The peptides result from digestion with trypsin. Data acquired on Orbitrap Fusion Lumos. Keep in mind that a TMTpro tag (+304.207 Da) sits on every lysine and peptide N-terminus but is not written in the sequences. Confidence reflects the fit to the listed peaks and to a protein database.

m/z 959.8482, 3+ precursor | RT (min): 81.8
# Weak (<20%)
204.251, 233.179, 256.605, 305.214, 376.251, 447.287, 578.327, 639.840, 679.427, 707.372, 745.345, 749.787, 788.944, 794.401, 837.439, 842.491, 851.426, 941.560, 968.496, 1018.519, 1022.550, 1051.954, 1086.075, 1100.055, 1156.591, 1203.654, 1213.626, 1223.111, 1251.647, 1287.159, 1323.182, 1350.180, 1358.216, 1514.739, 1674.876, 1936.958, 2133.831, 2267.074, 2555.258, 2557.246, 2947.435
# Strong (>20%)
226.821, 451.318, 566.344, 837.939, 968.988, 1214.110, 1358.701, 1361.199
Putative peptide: AAMESGVATRPIADFDVYIDK (99%)
PTMs: only the fixed ones
Error: -0.4 ppm
Backbone bonds with an ion: 13 of 20
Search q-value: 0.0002
Order not fixed by the main ion series: V7-R10, P11-D14, F15-D16
Peak assignments: y1 = 451.318, y2 = 566.344, y3 = 679.427, y4 = 842.491, y5 = 941.560, y7 = 1203.654, y17^2+ = 1086.075, y20^2+ = 1251.647, b1 = 376.251, b2 = 447.287, b3 = 578.327, b4 = 707.372, b5 = 794.401, b6 = 851.426, b10^2+ = 639.840, b14 = 1674.876, b14^2+ = 837.939, b16 = 1936.958, b16^2+ = 968.988, b17^2+ = 1018.519, b18^2+ = 1100.055, b19^2+ = 1156.591, b20^2+ = 1214.110, b11-NH3 = 1358.701, tag ion = 305.214